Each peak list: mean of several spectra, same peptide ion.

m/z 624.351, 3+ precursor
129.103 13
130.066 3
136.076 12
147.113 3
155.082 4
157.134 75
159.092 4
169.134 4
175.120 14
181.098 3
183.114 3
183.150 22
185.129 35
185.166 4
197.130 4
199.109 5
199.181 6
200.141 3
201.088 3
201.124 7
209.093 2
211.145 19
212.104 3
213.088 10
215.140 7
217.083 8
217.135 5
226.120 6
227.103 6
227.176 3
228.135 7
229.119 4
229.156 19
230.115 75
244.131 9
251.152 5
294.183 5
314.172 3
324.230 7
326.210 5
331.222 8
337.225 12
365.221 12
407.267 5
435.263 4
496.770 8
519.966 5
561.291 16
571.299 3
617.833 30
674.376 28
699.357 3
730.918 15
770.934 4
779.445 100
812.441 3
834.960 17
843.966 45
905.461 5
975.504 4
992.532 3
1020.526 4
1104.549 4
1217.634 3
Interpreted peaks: 175.120: y1 | 331.222: y2 | 992.532: y8 | 496.770: y8²⁺ | 561.291: y9²⁺ | 617.833: y10²⁺ | 674.376: y11²⁺ | 730.918: y12²⁺ | 779.445: y13²⁺ | 519.966: y13³⁺ | 843.966: y14²⁺ | 185.129: b2 | 314.172: b3 | 571.299: y5-NH3 | 699.357: y6-NH3 | 812.441: y7-NH3 | 975.504: y8-NH3 | 1104.549: y9-NH3 | 1217.634: y10-NH3 | 770.934: y13-NH3²⁺ | 834.960: y14-H2O²⁺ | 157.134: a2 | 183.150: internal-PL-CO | 199.109: internal-EP-CO | 199.181: internal-LL-CO | 209.093: internal-EP-H2O | 211.145: internal-PL | 227.103: internal-EP | 227.176: internal-LL | 324.230: internal-PLL | 136.076: imm(Y)
ID: AIEPLLLEYLQAGERR
Posterior probability: 0.99
PTMs: none
Theoretical neutral mass: 1870.0312 Da
Intensity explained: 66%
Order not shown by the fragments: A1-I2, Y9-E14

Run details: This sample is of Escherichia coli origin. These are HCD spectra.